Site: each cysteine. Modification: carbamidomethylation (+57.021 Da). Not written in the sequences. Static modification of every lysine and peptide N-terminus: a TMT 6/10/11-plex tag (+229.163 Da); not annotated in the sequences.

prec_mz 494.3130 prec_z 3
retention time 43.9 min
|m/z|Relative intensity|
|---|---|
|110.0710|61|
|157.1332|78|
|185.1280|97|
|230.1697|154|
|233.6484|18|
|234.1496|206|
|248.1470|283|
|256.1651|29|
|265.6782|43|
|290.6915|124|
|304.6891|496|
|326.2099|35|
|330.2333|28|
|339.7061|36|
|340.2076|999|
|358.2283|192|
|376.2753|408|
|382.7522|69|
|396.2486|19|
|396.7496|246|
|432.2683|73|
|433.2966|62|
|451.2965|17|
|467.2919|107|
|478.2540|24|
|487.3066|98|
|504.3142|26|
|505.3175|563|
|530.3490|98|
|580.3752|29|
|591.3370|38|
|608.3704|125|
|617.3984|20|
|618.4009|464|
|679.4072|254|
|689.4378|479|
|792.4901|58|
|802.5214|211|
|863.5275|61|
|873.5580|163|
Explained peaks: y1 +K (376.2753), y2 +E (505.3175), y3 +L (618.4009), y4 +A (689.4378), y5 +L (802.5214), y6 +A (873.5580), b1 +Q (358.2283), b2^2+ +H (248.1470), b3 +I (608.3704), b3^2+ (304.6891), b4 +A (679.4072), b4^2+ (340.2076), b5 +L (792.4901), b5^2+ (396.7496), b6 +A (863.5275), b6^2+ (432.2683), y2-H2O (487.3066), a1 (330.2333), a2 (467.2919), a3 (580.3752), IA-CO internal (157.1332), IA internal (185.1280), ALA internal (256.1651), Imm-H (110.0710), tag ion (230.1697)
Potential peptides: {"QHIALALEK": "near certain, 99%"}
Elemental formula: C62[13C]8H119N15[15N]2O17
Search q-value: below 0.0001
Protein's organism: Felis catus
Residues whose order the peaks leave open: none

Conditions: This one is from Felis catus. Experimental condition: material: kidney medulla. Peptides were produced with trypsin as the protease. The peptides were measured on Orbitrap Fusion Lumos.